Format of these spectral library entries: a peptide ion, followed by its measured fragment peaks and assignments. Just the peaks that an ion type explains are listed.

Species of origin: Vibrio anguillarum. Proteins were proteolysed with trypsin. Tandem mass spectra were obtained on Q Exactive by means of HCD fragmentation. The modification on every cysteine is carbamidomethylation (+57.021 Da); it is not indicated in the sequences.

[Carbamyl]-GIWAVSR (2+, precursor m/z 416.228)
- 72.081 ... 11.7% "Imm-V"
- 86.097 ... 100.0% "Imm-L/I"
- 101.035 ... 2.0% "b1"
- 112.087 ... 1.8% "Imm-R-NH3"
- 143.118 ... 9.9% "internal AV-CO"
- 158.092 ... 2.2% "y1-NH3"
- 159.092 ... 48.6% "Imm-W"
- 171.113 ... 2.6% "internal AV"
- 175.119 ... 12.6% "y1"
- 186.124 ... 3.5% "a2"
- 214.118 ... 3.2% "b2"
- 230.129 ... 2.9% "internal WA-CO"
- 245.125 ... 5.4% "y2-NH3"
- 258.124 ... 4.5% "internal WA"
- 262.151 ... 4.9% "y2"
- 301.158 ... 15.9% "y5-NH3^2+"
- 309.671 ... 1.6% "y5^2+"
- 344.193 ... 1.3% "y3-NH3"
- 361.219 ... 10.7% "y3"
- 400.198 ... 1.6% "b3"
- 432.257 ... 21.2% "y4"
- 618.337 ... 8.1% "y5"
Match confidence: 90%

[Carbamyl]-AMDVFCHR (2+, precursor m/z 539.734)
- 87.056 ... 27.0% "a1"
- 104.053 ... 100.0% "Imm-M"
- 110.072 ... 21.1% "Imm-H"
- 115.051 ... 31.1% "b1"
- 120.081 ... 25.6% "Imm-F"
- 158.092 ... 4.5% "y1-NH3"
- 175.119 ... 40.0% "y1"
- 219.080 ... 3.9% "internal MD-CO"
- 246.091 ... 7.3% "b2"
- 247.075 ... 21.2% "internal MD"
- 295.151 ... 5.1% "y2-NH3"
- 310.142 ... 7.0% "y4^2+"
- 312.178 ... 8.9% "y2"
- 359.676 ... 6.2% "y5^2+"
- 361.118 ... 11.3% "b3"
- 417.191 ... 4.2% "y6^2+"
- 472.208 ... 11.3% "y3"
- 482.710 ... 3.9% "y7^2+"
- 619.277 ... 23.7% "y4"
- 718.346 ... 7.3% "y5"
- 833.371 ... 9.0% "y6"
Match confidence: 90%

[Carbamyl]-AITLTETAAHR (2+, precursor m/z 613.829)
- 86.097 ... 100.0% "Imm-L/I"
- 87.056 ... 4.0% "a1"
- 102.055 ... 3.1% "Imm-E"
- 110.072 ... 16.1% "Imm-H"
- 115.051 ... 8.3% "b1"
- 175.119 ... 24.0% "y1"
- 187.144 ... 22.9% "internal IT-CO"
- 197.129 ... 5.8% "internal IT-H2O"
- 200.139 ... 8.3% "a2"
- 215.139 ... 12.4% "internal IT"
- 228.134 ... 38.0% "b2"
- 311.171 ... 48.1% "b3-H2O"
- 329.182 ... 17.9% "b3"
- 383.215 ... 7.0% "y3"
- 393.199 ... 5.6% "y7^2+"
- 424.255 ... 9.0% "b4-H2O"
- 449.741 ... 3.9% "y8^2+"
- 454.252 ... 6.8% "y4"
- 491.259 ... 5.0% "y9-H2O^2+"
- 500.265 ... 5.0% "y9^2+"
- 555.300 ... 16.6% "y5"
- 684.342 ... 14.6% "y6"
- 785.390 ... 35.0% "y7"
- 898.474 ... 11.2% "y8"
- 999.522 ... 10.1% "y9"
Match confidence: 85%